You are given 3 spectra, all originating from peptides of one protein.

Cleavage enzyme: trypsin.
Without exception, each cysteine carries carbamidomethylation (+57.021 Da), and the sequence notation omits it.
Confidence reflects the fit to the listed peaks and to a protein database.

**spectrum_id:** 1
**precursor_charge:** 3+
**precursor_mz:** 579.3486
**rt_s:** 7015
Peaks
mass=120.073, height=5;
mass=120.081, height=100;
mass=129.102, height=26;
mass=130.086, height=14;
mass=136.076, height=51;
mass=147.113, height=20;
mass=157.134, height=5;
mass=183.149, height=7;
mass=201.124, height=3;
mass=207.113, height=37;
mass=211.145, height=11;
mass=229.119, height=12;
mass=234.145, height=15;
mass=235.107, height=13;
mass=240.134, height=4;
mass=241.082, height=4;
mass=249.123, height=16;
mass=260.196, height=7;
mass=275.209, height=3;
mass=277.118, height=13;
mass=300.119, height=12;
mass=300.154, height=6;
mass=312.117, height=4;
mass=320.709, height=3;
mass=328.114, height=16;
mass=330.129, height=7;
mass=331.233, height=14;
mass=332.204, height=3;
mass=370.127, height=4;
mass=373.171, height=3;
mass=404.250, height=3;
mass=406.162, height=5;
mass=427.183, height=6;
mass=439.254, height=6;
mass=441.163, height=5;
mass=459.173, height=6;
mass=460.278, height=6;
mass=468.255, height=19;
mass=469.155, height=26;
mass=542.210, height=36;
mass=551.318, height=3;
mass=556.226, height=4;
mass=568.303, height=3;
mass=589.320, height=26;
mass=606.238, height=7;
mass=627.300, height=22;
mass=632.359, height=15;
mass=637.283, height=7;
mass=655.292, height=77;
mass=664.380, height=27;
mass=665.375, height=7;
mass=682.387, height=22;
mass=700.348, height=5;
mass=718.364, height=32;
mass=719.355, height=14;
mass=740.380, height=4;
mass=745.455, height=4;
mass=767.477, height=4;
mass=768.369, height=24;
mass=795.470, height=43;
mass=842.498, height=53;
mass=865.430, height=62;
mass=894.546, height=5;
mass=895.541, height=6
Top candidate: RVPDLTLVPLLDEKK
Assignment confidence: 99%
What each peak is:
120.081 → b2-NH3(2+)
129.102 → y1-H2O
130.086 → y1-NH3
147.113 → y1
275.209 → y2
373.171 → internal-DEK
404.250 → y3
439.254 → b8-NH3(2+)
468.255 → b4
632.359 → y5
664.380 → b6-H2O
682.387 → b6
745.455 → y6
767.477 → a7
795.470 → b7
842.498 → y7
894.546 → b8

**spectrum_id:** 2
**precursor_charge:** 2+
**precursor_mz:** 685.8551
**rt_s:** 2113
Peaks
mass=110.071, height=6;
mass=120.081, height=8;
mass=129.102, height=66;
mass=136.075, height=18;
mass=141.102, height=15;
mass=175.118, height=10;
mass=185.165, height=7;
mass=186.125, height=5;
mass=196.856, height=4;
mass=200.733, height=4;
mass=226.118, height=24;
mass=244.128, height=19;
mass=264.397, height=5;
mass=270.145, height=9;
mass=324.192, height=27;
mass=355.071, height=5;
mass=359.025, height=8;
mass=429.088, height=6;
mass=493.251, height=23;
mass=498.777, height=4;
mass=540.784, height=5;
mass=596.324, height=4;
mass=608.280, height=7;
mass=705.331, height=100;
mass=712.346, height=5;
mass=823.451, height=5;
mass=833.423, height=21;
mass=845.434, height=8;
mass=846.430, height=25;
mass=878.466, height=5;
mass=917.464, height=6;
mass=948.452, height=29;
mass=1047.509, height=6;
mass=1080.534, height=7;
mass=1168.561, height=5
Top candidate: [Gln->pyro-Glu]-QVLVDKPDFNGR
Assignment confidence: 99%
What each peak is:
120.081 → Imm-F
175.118 → y1
244.128 → internal-DK
324.192 → b3
493.251 → y4
608.280 → y5
705.331 → y6
833.423 → y7
878.466 → b8
948.452 → y8
1047.509 → y9

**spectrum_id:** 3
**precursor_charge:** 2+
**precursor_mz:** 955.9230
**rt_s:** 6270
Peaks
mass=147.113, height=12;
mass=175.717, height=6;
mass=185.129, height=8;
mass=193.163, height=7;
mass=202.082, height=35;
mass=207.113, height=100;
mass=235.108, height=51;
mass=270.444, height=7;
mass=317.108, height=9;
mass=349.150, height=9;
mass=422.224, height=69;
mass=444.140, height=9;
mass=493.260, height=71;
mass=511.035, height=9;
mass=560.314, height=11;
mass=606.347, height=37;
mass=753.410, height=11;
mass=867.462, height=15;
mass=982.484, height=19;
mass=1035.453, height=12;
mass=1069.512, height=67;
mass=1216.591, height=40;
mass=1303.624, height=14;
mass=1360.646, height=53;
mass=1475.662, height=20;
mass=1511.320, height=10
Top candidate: SFNSDGSFSDNFLASSTK
Assignment confidence: 99%
What each peak is:
147.113 → y1
185.129 → internal-LA
202.082 → internal-NS
207.113 → a2
235.108 → b2
317.108 → internal-NSD
349.150 → b3
422.224 → y4
493.260 → y5
606.347 → y6
753.410 → y7
867.462 → y8
982.484 → y9
1069.512 → y10
1216.591 → y11
1303.624 → y12
1360.646 → y13
1475.662 → y14

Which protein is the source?
ATP-dependent zinc metalloprotease FtsH (ftsH, P71408, Helicobacter pylori).

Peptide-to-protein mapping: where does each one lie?
SFNSDGSFSDNFLASSTK (32-49), RVPDLTLVPLLDEKK (92-106), QVLVDKPDFNGR (336-347).

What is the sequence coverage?
45 of 632 residues covered (7%).